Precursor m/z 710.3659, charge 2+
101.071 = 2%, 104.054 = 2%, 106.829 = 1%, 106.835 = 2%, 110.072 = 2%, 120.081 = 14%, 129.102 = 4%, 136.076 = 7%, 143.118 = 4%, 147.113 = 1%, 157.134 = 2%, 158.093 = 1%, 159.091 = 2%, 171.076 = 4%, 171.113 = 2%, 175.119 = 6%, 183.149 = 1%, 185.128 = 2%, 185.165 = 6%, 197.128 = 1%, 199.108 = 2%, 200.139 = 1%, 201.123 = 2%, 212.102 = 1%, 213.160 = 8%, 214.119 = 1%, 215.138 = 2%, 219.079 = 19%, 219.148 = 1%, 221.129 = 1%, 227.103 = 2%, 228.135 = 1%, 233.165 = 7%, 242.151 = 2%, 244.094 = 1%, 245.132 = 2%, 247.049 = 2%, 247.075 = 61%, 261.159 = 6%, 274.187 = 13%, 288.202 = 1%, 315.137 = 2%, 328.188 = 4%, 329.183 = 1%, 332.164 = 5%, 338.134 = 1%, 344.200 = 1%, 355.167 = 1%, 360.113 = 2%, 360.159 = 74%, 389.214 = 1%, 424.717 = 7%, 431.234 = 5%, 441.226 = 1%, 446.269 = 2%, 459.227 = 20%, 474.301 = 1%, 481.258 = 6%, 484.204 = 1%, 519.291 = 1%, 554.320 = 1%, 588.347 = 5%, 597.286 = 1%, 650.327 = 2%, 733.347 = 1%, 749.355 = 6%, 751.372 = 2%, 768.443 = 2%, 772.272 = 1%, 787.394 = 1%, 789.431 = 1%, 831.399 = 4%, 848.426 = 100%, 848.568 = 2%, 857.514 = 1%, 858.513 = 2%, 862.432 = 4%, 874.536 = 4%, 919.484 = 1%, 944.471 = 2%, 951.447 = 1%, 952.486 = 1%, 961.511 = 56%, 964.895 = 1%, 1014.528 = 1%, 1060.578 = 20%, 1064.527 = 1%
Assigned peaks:
mz,ion
104.05,imm(M)
120.08,imm(F)
171.11,PT-CO internal
185.17,LV-CO internal
199.11,PT internal
213.16,LV internal
219.08,a2+
245.13,ML internal
247.08,b2+
274.19,y2+
332.16,a3+
344.20,MLV internal
360.16,b3+
389.21,y3+
424.72,y7++
431.23,a4+
459.23,b4+
481.26,y8++
650.33,y5+
751.37,y6+
831.40,y7-NH3+
848.43,y7+
961.51,y8+
1060.58,y9+
Possible identities: {"DMLVLPTNFDRV": "99%"}
Modified residues: none | Formula: C63H102N16O19S | Mass error: -3.9 ppm | Explained intensity: 76% | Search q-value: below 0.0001 | Protein: Short-chain dehydrogenase/reductase SDR (Pden_2157, A1B405) | Neutral mass: 1418.717 Da

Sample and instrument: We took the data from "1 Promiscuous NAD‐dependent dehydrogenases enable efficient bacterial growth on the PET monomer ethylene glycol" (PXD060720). The sample was taken from Paracoccus denitrificans SD1. Recorded for this sample: material: cells. The protease here was trypsin. Run on Orbitrap Exploris 480, fragmented with HCD.